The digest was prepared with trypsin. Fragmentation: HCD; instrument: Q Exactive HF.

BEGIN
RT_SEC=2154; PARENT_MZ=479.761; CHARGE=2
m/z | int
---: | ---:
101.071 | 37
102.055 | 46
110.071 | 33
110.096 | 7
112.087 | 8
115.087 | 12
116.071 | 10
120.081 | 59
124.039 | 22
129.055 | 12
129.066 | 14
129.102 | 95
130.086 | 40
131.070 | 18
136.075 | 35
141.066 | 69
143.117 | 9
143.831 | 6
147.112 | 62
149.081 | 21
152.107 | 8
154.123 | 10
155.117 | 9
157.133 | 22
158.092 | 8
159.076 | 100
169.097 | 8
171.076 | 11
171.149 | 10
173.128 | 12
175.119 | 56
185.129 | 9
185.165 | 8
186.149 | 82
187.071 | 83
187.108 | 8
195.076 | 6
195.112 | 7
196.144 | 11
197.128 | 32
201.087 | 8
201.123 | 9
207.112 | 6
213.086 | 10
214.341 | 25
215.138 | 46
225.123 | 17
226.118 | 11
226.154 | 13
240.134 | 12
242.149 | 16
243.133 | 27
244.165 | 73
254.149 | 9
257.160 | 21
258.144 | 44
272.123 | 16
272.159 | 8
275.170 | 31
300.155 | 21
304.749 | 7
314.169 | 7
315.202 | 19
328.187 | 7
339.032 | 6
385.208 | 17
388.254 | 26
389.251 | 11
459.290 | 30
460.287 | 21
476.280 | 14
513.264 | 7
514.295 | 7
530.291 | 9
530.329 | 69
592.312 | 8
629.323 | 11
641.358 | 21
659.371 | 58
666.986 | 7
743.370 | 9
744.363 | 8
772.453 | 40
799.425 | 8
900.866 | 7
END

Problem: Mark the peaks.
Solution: imm(Q) (101.071); imm(E) (102.055); y1-H2O (129.102); y1-NH3 (130.086); y1 (147.112); a2 (159.076); b2 (187.071); y2-H2O (257.160); y2-NH3 (258.144); internal-EAA (272.123); a3 (272.159); y2 (275.170); b3 (300.155); internal-LEA (314.169); internal-LEAA (385.208); y3 (388.254); y4 (459.290); y5 (530.329); y6-H2O (641.358); y6 (659.371); y7 (772.453)

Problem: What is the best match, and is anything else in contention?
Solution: GELEAALQK
Probability: 99%

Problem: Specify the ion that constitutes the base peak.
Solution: m/z 159.076, ion a2, the first 2 residues (GE), charge 1+, minus CO.

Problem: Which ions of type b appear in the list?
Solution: b2 and b3.

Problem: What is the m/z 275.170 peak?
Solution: m/z 275.170, ion y2, the last 2 residues (QK), charge 1+.

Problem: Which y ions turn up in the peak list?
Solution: y1, y2, y3, y4, y5, y6 and y7.